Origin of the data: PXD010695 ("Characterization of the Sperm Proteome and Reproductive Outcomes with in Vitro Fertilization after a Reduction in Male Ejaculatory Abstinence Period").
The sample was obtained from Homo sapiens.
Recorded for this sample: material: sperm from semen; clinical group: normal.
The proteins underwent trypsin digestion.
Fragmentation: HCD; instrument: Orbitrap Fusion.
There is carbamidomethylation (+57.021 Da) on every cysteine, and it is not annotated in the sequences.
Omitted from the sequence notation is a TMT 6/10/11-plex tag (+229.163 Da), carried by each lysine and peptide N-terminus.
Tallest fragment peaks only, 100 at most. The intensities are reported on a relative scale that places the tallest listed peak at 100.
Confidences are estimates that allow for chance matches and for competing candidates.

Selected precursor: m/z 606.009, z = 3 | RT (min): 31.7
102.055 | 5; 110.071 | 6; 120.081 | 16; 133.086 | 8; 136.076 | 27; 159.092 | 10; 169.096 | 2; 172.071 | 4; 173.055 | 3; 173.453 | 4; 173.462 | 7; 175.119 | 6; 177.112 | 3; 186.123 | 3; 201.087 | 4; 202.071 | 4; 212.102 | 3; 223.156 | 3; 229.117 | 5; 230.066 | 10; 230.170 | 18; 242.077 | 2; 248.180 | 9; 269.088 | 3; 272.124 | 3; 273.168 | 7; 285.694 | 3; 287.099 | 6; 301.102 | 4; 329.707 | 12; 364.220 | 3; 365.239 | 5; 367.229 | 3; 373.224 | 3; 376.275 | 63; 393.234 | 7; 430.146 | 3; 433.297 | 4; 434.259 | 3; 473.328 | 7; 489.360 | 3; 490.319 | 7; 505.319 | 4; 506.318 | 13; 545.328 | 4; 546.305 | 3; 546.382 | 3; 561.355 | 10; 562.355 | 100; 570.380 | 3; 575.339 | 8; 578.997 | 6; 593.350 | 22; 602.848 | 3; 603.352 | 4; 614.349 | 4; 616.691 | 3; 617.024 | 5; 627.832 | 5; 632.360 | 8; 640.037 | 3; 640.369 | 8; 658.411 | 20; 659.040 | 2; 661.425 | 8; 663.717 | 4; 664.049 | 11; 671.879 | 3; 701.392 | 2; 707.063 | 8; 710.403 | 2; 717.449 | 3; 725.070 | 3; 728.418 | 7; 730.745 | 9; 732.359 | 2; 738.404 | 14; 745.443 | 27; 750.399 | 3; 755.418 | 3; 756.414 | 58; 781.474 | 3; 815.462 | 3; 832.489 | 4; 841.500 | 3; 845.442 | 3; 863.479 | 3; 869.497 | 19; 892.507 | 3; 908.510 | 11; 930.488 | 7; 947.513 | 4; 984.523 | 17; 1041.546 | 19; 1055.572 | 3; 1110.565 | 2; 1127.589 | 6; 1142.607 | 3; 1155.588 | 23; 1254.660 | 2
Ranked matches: {"YISYIDGNVWK": 0.95, "YISYLDGNVWK": 0.05}
Modified residues: only the fixed ones
Elemental formula: C81[13C]8H132N16[15N]2O22
Monoisotopic mass: 1814.9973 Da
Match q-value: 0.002
Neutral mass: 1815.005 Da
Termini: one end was not made by the enzyme
Stretches of unproven order: none
Fragment matches, assuming the first:
- 136.076: imm. Y
- 159.092: imm. W
- 172.071: internal-GN
- 173.055: internal-DG
- 229.117: internal-ID
- 230.170: intact tag
- 273.168: y_2-17(2+)
- 287.099: internal-DGN
- 365.239: a_1
- 376.275: y_1
- 393.234: b_1
- 506.318: b_2
- 545.328: y_2-17
- 562.355: y_2
- 575.339: b_3-18
- 593.350: b_3
- 661.425: y_3
- 728.418: a_4
- 738.404: b_4-18
- 756.414: b_4
- 815.462: y_5-17
- 832.489: y_5
- 841.500: a_5
- 869.497: b_5
- 908.510: p(2+)
- 930.488: y_6-17
- 947.513: y_6
- 984.523: b_6
- 1041.546: b_7
- 1127.589: a_8
- 1155.588: b_8
- 1254.660: b_9